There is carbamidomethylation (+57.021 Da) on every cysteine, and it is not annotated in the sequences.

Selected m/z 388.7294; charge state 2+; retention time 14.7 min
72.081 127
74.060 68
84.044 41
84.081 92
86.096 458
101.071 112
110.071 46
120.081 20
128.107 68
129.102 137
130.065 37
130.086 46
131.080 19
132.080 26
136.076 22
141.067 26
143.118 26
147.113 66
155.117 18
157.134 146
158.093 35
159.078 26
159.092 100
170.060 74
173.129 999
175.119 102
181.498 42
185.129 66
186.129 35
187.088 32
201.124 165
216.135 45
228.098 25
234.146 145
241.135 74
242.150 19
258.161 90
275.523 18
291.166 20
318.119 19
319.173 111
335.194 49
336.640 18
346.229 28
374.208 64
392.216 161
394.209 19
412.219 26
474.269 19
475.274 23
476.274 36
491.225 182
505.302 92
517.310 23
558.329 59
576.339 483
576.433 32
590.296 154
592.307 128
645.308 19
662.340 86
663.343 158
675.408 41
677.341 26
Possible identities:
- TVALGTSK (0.99)
Mods: none
Explained intensity: 62%
Bonds covered: 7 of 7
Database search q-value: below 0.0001
From protein: DNA topoisomerase I (TGME49_234360, S8F040)
Position in protein: 839-846
Taxon: Toxoplasma gondii
Neutral mass: 775.444 Da
Order not fixed by the main ion series: none
Interpreted peaks:
  72.081 Imm-V
  74.060 a1
  84.081 Imm-K-NH3
  86.096 Imm-L/I
  129.102 y1-H2O
  130.086 y1-NH3
  141.067 int GT-H2O
  147.113 y1
  157.134 int AL-CO
  159.078 int GT
  173.129 a2
  185.129 int AL
  201.124 b2
  216.135 y2-H2O
  234.146 y2
  242.150 int ALG
  335.194 y3
  374.208 y4-H2O
  392.216 y4
  505.302 y5
  558.329 y6-H2O
  576.339 y6
  675.408 y7

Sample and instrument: Source organism: Toxoplasma gondii ME49. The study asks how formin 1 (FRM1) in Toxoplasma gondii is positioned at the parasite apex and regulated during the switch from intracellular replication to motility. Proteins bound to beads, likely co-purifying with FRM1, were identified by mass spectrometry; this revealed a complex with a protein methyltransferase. Sample details: strain: ME49; extract: in-gel tryptic digest. Peptides were produced with trypsin as the protease. Acquisition instrument: Orbitrap Eclipse.